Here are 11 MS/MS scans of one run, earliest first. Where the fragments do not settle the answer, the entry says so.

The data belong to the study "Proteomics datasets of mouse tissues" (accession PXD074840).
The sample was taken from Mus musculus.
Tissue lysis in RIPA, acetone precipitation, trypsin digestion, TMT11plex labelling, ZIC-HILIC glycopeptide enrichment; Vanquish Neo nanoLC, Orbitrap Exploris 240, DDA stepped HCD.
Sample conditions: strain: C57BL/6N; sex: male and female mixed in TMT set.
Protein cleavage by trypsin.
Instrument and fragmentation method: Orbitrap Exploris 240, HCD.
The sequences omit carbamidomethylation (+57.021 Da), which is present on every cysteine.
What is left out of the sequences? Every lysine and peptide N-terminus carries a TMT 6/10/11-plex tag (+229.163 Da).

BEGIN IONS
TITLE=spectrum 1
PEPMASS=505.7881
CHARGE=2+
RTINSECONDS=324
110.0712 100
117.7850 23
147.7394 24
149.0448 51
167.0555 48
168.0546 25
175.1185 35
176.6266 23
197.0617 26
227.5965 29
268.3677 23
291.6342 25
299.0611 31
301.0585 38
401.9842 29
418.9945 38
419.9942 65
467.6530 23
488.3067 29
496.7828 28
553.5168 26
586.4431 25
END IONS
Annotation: none
Proposed sequence: not identified

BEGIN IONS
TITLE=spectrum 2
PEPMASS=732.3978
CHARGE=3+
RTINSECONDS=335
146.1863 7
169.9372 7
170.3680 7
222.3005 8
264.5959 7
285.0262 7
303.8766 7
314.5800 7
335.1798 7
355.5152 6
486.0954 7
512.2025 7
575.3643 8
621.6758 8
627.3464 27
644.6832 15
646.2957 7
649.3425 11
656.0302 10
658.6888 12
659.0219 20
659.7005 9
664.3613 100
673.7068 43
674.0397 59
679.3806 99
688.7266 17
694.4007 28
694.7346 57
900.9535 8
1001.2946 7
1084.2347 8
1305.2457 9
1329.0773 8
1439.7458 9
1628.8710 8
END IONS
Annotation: none
Proposed sequence: no peptide assigned

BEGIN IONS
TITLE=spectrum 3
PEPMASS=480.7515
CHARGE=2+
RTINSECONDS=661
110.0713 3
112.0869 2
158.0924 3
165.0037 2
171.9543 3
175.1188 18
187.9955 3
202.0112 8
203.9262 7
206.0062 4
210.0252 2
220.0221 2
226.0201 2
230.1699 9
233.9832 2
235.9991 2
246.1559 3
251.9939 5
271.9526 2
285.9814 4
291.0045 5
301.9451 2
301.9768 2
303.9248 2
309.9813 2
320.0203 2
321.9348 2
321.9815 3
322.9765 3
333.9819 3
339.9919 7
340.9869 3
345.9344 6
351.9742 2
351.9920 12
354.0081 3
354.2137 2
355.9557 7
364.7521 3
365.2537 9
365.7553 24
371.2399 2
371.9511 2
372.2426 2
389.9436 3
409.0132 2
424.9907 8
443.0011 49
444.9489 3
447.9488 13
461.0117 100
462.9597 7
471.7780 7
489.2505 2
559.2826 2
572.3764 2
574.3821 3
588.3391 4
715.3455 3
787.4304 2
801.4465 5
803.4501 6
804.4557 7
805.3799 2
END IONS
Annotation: Imm-R-NH3 at 112.0869; y1-NH3 at 158.0924; y1 at 175.1188; cleaved tag at 230.1699; y2 at 246.1559; b3 at 489.2505; y5 at 559.2826; b5 at 715.3455
Proposed sequence: GDSPEAR, about even, 60%

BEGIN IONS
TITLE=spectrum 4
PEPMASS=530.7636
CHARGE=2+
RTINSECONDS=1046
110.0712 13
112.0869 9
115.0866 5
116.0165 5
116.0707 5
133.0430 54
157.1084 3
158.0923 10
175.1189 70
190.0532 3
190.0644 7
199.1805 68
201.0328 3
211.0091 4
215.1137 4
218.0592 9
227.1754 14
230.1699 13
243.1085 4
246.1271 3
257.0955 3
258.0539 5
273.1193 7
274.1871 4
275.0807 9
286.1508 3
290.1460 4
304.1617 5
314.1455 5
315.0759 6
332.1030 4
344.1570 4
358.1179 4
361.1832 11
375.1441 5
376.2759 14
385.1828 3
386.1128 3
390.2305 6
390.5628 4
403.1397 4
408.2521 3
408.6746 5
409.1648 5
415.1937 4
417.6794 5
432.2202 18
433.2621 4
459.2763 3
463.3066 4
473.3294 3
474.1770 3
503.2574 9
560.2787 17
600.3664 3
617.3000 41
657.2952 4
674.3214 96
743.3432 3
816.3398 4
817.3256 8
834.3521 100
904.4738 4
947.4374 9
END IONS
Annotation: none
Proposed sequence: not identified

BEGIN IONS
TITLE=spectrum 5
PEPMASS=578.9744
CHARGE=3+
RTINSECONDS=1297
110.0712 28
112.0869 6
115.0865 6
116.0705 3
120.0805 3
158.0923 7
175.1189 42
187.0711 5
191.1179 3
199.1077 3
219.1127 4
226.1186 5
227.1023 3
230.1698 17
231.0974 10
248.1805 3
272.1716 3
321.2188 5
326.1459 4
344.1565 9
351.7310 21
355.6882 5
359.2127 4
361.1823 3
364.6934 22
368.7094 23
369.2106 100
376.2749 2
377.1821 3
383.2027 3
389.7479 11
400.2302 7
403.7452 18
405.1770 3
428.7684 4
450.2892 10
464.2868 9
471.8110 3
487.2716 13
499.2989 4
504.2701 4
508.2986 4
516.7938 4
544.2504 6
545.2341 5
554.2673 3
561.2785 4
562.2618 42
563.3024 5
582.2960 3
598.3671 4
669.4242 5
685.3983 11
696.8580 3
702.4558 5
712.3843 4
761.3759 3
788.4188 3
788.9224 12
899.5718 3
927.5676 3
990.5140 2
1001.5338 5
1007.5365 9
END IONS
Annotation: none
Proposed sequence: none found

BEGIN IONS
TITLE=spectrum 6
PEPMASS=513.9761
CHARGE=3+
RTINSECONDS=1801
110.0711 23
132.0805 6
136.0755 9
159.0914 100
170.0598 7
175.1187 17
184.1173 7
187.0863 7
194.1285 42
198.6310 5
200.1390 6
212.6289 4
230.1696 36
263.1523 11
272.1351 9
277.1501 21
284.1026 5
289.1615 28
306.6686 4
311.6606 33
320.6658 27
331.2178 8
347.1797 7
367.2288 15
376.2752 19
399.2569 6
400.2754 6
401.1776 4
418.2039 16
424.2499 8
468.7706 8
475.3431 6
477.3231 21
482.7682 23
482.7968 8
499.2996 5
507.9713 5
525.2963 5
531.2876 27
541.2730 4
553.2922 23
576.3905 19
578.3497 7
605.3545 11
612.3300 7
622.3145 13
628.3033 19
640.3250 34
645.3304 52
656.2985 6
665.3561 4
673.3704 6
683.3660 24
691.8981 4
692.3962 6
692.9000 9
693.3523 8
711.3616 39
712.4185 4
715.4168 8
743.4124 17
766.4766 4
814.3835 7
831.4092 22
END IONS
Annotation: none
Proposed sequence: no peptide assigned
A peptide near this m/z would explain some peaks: HGESAWNLENR (3+, m/z 514.59): y1 at 175.1187; y2 at 289.1615; y3 at 418.2039; b2 at 424.2499; y4 at 531.2876; b3 at 553.2922; b4 at 640.3250; y5 at 645.3304; b5 at 711.3616; y6 at 831.4092

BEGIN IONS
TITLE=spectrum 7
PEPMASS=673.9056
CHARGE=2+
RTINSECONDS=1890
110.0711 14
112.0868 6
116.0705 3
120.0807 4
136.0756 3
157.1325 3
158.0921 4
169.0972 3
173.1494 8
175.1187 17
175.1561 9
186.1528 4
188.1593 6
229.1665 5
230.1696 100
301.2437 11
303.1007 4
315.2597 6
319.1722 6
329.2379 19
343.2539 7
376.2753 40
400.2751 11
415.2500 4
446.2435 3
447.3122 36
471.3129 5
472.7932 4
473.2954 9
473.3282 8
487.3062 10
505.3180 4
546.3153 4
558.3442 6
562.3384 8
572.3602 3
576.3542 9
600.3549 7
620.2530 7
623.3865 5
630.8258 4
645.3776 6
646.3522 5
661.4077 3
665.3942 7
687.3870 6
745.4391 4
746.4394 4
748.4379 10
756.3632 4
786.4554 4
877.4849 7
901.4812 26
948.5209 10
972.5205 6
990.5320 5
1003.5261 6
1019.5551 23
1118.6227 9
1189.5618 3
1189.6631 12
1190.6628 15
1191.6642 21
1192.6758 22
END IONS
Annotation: none
Proposed sequence: none found

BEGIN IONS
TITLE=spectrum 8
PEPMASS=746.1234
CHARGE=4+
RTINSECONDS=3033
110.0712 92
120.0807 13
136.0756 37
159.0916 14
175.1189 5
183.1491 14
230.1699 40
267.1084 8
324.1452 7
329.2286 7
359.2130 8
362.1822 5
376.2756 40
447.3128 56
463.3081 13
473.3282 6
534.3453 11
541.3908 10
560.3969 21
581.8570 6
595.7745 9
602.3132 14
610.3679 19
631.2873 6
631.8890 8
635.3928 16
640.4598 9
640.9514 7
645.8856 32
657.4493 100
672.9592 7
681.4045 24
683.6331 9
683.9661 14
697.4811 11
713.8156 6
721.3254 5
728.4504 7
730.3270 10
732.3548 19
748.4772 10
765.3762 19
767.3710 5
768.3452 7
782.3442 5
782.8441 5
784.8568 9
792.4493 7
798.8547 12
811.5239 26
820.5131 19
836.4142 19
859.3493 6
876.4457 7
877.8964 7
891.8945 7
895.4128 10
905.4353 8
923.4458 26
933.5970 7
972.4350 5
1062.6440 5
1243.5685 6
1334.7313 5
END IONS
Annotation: none
Proposed sequence: no peptide assigned

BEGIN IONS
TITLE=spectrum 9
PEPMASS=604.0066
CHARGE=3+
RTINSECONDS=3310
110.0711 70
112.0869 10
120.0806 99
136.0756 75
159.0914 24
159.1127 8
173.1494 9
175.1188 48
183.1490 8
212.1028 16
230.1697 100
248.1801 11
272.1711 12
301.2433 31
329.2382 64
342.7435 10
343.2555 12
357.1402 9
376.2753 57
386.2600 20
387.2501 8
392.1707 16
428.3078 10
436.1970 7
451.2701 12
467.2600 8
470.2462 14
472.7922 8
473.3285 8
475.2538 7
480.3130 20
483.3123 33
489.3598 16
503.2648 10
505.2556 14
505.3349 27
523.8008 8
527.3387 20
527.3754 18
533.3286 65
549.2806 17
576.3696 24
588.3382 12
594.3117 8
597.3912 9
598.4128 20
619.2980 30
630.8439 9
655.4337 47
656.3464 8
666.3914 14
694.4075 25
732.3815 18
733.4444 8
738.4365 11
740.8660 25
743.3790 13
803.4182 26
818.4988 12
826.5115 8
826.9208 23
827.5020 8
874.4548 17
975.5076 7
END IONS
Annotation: none
Proposed sequence: no reliable match

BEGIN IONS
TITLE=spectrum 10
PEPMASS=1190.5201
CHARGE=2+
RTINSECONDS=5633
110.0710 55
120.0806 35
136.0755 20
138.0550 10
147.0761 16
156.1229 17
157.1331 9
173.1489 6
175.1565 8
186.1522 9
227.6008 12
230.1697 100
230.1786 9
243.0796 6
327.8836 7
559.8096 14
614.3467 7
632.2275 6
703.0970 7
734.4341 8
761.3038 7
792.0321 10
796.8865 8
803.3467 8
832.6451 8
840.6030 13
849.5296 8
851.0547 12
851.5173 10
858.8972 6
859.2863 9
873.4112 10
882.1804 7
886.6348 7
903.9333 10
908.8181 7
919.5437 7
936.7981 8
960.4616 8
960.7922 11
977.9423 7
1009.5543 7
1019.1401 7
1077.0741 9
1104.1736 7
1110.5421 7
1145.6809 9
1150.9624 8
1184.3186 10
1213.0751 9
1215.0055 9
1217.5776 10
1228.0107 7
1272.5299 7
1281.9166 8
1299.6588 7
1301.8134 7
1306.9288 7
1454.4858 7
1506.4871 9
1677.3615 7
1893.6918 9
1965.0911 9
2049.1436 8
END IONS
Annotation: none
Proposed sequence: none found

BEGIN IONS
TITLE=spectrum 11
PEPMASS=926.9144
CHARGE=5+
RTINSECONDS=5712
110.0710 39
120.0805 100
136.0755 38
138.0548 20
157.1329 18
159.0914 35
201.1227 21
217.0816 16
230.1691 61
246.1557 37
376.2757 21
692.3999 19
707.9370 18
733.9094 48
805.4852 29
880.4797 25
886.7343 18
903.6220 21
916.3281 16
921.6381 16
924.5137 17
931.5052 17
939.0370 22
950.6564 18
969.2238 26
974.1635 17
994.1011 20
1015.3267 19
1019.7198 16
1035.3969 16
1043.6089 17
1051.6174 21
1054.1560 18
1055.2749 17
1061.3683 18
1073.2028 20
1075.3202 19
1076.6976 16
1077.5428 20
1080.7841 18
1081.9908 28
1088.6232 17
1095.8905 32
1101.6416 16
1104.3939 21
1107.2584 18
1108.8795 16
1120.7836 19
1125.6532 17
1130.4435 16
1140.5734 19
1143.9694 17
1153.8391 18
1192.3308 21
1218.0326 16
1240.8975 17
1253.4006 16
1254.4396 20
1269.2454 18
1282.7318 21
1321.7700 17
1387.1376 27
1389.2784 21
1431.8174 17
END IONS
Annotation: none
Proposed sequence: no reliable match